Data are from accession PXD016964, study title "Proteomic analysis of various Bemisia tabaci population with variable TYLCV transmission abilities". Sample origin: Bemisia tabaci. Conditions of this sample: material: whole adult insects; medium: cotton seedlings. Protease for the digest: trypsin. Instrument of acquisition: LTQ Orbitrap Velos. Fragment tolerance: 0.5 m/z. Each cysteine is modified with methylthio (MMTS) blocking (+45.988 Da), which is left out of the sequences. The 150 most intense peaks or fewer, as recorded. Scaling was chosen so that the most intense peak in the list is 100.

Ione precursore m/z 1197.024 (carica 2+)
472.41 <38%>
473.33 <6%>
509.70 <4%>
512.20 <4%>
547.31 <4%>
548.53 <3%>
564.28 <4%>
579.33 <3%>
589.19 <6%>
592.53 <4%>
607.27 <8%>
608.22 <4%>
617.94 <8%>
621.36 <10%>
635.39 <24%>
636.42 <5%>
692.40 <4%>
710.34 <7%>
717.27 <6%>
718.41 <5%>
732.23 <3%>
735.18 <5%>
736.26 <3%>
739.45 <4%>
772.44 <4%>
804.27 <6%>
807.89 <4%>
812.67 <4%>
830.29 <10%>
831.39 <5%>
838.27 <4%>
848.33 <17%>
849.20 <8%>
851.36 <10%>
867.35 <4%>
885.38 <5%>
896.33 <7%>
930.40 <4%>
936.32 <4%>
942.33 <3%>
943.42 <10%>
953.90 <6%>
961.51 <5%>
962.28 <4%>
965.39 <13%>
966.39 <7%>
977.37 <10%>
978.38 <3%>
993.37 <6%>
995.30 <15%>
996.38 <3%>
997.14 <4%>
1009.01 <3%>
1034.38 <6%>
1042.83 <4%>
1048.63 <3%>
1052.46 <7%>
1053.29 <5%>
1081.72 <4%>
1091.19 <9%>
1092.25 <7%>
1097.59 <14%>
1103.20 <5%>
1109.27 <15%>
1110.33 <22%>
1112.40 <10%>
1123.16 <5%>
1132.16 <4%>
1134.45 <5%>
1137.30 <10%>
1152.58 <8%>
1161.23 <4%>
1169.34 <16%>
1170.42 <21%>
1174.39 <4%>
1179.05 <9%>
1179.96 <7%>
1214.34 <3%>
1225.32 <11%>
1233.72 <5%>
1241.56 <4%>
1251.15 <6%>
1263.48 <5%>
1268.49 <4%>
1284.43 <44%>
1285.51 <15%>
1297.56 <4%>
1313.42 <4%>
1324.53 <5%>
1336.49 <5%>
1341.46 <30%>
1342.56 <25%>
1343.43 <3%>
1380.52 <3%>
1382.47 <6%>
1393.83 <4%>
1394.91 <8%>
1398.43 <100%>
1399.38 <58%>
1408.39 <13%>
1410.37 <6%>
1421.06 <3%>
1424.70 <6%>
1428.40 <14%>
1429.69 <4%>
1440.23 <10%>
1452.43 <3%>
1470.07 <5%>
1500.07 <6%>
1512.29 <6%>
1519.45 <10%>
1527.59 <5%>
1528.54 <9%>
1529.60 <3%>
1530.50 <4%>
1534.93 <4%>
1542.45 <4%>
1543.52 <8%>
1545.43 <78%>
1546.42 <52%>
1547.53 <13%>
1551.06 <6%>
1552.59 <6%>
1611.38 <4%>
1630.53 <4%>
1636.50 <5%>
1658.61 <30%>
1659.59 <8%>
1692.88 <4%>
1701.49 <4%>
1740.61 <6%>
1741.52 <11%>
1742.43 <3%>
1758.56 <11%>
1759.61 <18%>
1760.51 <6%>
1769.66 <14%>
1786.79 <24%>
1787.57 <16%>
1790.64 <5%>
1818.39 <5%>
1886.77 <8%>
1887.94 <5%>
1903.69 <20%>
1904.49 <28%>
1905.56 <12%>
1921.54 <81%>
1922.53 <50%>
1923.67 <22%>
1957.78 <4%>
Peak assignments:
* 472.41 = y4
* 473.33 = y4 iso1
* 589.19 = b6-H2O
* 635.39 = y5
* 636.42 = y5 iso1
* 717.27 = b7-H2O
* 735.18 = b7
* 830.29 = b8-H2O
* 848.33 = b8
* 849.20 = b8 iso1
* 851.36 = y7
* 943.42 = y17 2+
* 965.39 = y8
* 966.39 = y8 iso1
* 977.37 = b9-H2O
* 995.30 = b9
* 996.38 = b9 iso1
* 1034.38 = b10-H2O
* 1052.46 = b10
* 1053.29 = b10 iso1
* 1091.19 = b11-H2O
* 1109.27 = b11
* 1112.40 = y9
* 1169.34 = y10
* 1263.48 = b13-H2O
* 1284.43 = y11
* 1285.51 = y11 iso1
* 1324.53 = y12-NH3
* 1341.46 = y12
* 1342.56 = y12 iso1
* 1380.52 = y13-H2O
* 1398.43 = y13
* 1399.38 = y13 iso1
* 1410.37 = b14-H2O
* 1428.40 = b14
* 1527.59 = y14-H2O
* 1528.54 = y14-NH3
* 1529.60 = y14-NH3 iso1
* 1542.45 = b15
* 1545.43 = y14
* 1546.42 = y14 iso1
* 1658.61 = y15
* 1659.59 = y15 iso1
* 1740.61 = b17-H2O
* 1741.52 = b17-NH3
* 1742.43 = b17-NH3 iso1
* 1758.56 = b17
* 1769.66 = y16-NH3
* 1786.79 = y16
* 1903.69 = b18-H2O
* 1904.49 = b18-NH3
* 1905.56 = b18-NH3 iso1
* 1921.54 = b18
* 1922.53 = b18 iso1
Candidates: {"CATDAVQIFGGN[+0.9840]GFNSEYPVEK": 0.90}
PTMs: deamidation on N12
Monoisotopic mass: 2392.0351 Da
Taxon: Bemisia tabaci